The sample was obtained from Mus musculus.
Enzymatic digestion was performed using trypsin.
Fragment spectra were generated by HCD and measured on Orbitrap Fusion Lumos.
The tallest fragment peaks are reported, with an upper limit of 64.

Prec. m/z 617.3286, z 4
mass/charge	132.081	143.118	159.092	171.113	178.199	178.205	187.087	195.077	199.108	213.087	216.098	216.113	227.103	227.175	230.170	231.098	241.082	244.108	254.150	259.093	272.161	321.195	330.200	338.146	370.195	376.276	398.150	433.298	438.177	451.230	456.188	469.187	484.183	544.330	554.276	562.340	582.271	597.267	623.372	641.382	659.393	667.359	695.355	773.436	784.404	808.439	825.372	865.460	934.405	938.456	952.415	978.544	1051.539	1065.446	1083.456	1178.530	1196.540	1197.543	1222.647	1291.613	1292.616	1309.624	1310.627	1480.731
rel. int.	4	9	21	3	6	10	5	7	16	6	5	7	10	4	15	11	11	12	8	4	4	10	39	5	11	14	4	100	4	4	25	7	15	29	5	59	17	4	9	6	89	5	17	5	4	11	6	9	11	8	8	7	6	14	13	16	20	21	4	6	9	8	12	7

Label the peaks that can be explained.
143.118 is int(LG-CO), 159.092 is imm W, 171.113 is int(LG), 199.108 is int(PE-CO), 216.098 is int(TN), 216.113 is int(GW-CO), 227.103 is int(PE), 227.175 is int(LI), 230.170 is intact tag, 231.098 is a2, 241.082 is b2-H2O, 244.108 is int(GW), 254.150 is int(GIT-H2O), 259.093 is b2, 272.161 is int(GIT), 321.195 is y4-H2O++, 330.200 is y4++, 338.146 is int(AEH), 376.276 is y1, 398.150 is int(EHM), 433.298 is y2, 451.230 is int(LAEH), 469.187 is int(AEHM), 484.183 is b4-H2O, 544.330 is y3-H2O, 562.340 is y3, 597.267 is b5-H2O, 641.382 is y4-H2O, 659.393 is y4, 773.436 is y5, 934.405 is b8-H2O, 952.415 is b8, 1065.446 is b9-H2O, 1083.456 is b9, 1178.530 is b10-H2O, 1196.540 is b10, 1197.543 is b10 isotope, 1291.613 is b11-H2O, 1292.616 is b11-H2O isotope, 1309.624 is b11, 1310.627 is b11 isotope

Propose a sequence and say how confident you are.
{"EEGWLAEHMLILGITNPEGK[TMT6plex]": "99%"}

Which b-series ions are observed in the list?
b2, b8, b9, b10 and b11.

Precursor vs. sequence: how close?
We calculate m/z 617.3280, so the error is +1.0 ppm.

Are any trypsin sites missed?
No missed cleavages.

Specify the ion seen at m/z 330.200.
That peak, m/z 330.200, is y4++: the last 4 residues (PEGK), charge 2+.